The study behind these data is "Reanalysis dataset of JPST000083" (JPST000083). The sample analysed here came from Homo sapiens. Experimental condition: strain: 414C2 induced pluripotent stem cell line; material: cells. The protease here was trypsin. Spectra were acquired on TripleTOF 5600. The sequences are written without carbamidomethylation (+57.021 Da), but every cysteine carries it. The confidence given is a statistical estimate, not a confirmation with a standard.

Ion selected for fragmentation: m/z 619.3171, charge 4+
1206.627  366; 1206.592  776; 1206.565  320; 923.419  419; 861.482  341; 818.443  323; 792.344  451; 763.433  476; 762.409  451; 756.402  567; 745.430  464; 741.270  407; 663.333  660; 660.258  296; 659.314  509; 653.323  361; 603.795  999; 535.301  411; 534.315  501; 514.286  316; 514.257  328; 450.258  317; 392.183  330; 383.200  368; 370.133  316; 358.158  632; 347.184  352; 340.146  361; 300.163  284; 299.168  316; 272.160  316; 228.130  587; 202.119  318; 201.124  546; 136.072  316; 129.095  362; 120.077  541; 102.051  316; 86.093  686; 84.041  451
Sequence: LNATNIELATVQPGQNFHMFTK (60%)
Marked peaks: {"603.795": "y10++", "663.333": "y5", "756.402": "b7", "659.314": "y11-NH3++", "383.200": "b4-NH3", "514.257": "b5", "1206.565": "y10", "272.160": "internal ATV", "299.168": "b3"}